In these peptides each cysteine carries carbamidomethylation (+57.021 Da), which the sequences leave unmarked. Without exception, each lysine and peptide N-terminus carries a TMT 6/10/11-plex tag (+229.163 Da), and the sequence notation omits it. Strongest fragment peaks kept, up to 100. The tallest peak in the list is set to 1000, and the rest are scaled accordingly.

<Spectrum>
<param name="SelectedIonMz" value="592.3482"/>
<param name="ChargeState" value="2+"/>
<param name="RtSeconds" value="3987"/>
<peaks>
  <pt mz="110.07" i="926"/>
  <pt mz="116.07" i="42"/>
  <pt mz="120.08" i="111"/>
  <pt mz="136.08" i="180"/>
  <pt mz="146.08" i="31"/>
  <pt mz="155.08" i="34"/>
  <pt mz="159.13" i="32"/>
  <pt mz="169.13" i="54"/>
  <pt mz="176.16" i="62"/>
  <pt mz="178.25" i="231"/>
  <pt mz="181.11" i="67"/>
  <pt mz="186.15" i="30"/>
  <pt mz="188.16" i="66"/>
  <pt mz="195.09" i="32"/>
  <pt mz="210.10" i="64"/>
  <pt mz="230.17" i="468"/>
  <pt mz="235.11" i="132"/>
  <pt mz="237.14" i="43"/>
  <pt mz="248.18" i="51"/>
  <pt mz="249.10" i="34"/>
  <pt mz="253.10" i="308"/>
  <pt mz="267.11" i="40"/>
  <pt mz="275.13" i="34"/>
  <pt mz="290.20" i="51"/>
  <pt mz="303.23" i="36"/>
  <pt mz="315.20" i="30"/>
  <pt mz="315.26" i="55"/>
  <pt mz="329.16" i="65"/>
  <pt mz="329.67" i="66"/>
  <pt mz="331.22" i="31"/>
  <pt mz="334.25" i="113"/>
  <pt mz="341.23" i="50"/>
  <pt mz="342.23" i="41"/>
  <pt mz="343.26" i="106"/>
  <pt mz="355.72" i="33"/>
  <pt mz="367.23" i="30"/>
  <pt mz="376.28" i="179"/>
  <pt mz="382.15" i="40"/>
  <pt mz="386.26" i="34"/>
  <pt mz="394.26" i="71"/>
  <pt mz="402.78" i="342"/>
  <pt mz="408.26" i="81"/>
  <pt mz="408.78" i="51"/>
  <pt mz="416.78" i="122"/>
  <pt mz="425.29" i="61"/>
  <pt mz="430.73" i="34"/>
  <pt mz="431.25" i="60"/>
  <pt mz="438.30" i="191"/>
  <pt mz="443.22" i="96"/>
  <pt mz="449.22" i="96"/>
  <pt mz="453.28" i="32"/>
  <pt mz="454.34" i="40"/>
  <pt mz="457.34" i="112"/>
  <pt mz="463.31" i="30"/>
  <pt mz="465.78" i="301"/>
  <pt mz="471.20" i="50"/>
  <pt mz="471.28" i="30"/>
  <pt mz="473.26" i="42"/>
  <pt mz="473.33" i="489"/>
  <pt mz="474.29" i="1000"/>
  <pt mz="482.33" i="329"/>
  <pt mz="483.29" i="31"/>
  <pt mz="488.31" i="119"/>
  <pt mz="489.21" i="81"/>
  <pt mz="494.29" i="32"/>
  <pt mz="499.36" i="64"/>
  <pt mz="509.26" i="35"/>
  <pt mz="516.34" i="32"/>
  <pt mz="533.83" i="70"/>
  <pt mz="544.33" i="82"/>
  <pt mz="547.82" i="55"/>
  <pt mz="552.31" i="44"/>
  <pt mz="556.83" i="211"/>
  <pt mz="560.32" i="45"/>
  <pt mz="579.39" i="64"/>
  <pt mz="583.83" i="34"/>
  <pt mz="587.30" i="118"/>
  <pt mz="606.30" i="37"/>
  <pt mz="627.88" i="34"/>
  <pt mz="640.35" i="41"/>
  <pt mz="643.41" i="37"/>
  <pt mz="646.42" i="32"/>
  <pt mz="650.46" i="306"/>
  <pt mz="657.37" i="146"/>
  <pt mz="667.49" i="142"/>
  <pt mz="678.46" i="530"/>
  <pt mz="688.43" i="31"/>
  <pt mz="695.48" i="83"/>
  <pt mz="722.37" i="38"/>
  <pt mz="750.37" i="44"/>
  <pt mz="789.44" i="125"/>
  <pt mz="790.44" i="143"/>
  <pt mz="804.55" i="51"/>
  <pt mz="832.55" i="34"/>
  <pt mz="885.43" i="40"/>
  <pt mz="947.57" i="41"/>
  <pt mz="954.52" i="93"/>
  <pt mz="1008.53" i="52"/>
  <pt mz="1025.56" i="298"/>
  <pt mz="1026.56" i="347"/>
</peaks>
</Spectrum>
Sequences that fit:
* LRPVHDFA (98%)
Modified residues: only the fixed ones; Elemental formula: C52[13C]4H87N14[15N]O13; Theoretical neutral mass: 1182.6712 Da; Mass error: +9.0 ppm; Explained intensity: 42%; Source protein: 3-chloro-4-hydroxyphenylacetate reductive dehalogenase (cprA, P81594); Protein positions: 59-66; Stretches of unproven order: P3-V4
Ions assigned: imm. H (110.07); imm. F (120.08); tag ion (230.17); a1 (315.26); b1 (343.26); b5-17(2+) (408.26); b5(2+) (416.78); int. PVHD (449.22); b6-17(2+) (465.78); y4-18 (471.20); b6(2+) (474.29); b2-17 (482.33); y4 (489.21); b2 (499.36); b7(2+) (547.82); b3-17 (579.39); prec-17(2+) (583.83); a4 (667.49); b4-17 (678.46); b4 (695.48); a5 (804.55); b5 (832.55); b6 (947.57)

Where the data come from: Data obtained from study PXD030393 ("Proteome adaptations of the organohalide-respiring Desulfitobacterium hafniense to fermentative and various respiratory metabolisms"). The analysed material came from Desulfitobacterium hafniense DCB-2. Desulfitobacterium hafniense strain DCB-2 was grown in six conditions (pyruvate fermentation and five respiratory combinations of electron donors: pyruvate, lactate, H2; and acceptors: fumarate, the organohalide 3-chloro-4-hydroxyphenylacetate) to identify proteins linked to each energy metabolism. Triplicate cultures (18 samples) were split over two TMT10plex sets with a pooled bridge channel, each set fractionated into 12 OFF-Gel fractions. Sample details: strain: DCB-2; material: cells; extract: OFF-Gel peptide fraction; fraction: 09. Enzyme: trypsin. Spectra were acquired by HCD fragmentation; the instrument was Orbitrap Fusion Lumos.